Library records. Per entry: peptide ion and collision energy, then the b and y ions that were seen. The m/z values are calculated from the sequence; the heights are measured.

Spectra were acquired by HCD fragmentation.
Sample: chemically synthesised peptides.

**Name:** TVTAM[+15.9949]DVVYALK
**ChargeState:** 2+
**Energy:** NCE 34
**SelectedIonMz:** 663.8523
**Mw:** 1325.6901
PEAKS
147.113 / 34 <y1>;
201.123 / 100 <b2>;
260.197 / 24 <y2>;
302.171 / 22 <b3>;
331.234 / 30 <y3>;
373.208 / 4 <b4>;
477.752 / 15 <y8 2+>;
494.297 / 61 <y4>;
513.270 / 5 <y9 2+>;
563.794 / 5 <y10 2+>;
593.366 / 39 <y5>;
635.271 / 2 <b6>;
692.434 / 26 <y6>;
807.461 / 61 <y7>;
833.407 / 2 <b8>;
954.496 / 55 <y8>;
1025.534 / 34 <y9>;
1126.581 / 77 <y10>
//

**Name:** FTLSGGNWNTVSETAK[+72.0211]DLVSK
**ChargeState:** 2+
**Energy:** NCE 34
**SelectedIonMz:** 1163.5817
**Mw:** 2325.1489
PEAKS
147.113 / 25 <y1>;
234.145 / 52 <y2>;
249.123 / 29 <b2>;
333.213 / 17 <y3>;
446.297 / 28 <y4>;
561.324 / 36 <y5>;
677.325 / 7 <b7>;
761.440 / 26 <y6>;
832.477 / 24 <y7>;
933.525 / 31 <y8>;
1062.568 / 21 <y9>;
1149.600 / 100 <y10>;
1248.668 / 38 <y11>;
1349.716 / 41 <y12>;
1463.759 / 47 <y13>;
1649.838 / 16 <y14>
//

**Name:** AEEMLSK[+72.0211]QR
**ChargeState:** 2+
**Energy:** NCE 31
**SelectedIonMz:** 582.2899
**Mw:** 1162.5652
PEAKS
175.119 / 33 <y1>;
201.087 / 86 <b2>;
295.666 / 1 <y4 2+>;
303.178 / 21 <y2>;
330.130 / 55 <b3>;
352.208 / 9 <y5 2+>;
417.729 / 1 <y6 2+>;
461.170 / 6 <b4>;
482.250 / 1 <y7 2+>;
503.294 / 22 <y3>;
574.254 / 2 <b5>;
590.326 / 100 <y4>;
703.410 / 77 <y5>;
834.450 / 49 <y6>;
963.493 / 64 <y7>;
989.461 / 1 <b8>;
1092.535 / 2 <y8>
//

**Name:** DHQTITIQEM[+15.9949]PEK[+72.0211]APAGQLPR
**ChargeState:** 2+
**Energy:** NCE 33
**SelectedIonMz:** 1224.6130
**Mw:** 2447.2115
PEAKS
175.119 / 21 <y1>;
253.093 / 100 <b2>;
272.172 / 34 <y2>;
381.152 / 78 <b3>;
482.199 / 65 <b4>;
570.336 / 15 <y5>;
595.283 / 29 <b5>;
696.331 / 19 <b6>;
738.426 / 96 <y7>;
809.463 / 17 <y8>;
937.474 / 26 <b8>;
1009.579 / 18 <y9>;
1235.674 / 97 <y11>;
1382.710 / 17 <y12>;
1639.811 / 17 <y14>;
1853.943 / 21 <y16>
//

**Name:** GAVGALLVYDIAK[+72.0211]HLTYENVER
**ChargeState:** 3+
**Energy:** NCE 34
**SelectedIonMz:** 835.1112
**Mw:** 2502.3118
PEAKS
129.066 / 6 <b2>;
175.119 / 26 <y1>;
228.134 / 27 <b3>;
285.156 / 14 <b4>;
304.162 / 6 <y2>;
356.193 / 26 <b5>;
403.230 / 3 <y3>;
469.277 / 21 <b6>;
517.273 / 21 <y4>;
580.788 / 12 <y9 2+>;
582.361 / 8 <b7>;
646.315 / 15 <y5>;
680.846 / 13 <y10 2+>;
681.429 / 4 <b8>;
716.365 / 12 <y11 2+>;
772.907 / 18 <y12 2+>;
809.379 / 30 <y6>;
830.420 / 15 <y13 2+>;
910.427 / 66 <y7>;
911.952 / 44 <y14 2+>;
961.486 / 39 <y15 2+>;
1018.028 / 36 <y16 2+>;
1023.511 / 63 <y8>;
1074.570 / 13 <y17 2+>;
1110.089 / 5 <y18 2+>;
1138.600 / 16 <y19 2+>;
1160.569 / 100 <y9>;
1360.686 / 42 <y10>;
1431.723 / 40 <y11>;
1544.807 / 9 <y12>;
1659.834 / 13 <y13>;
1822.897 / 14 <y14>;
1921.965 / 4 <y15>
//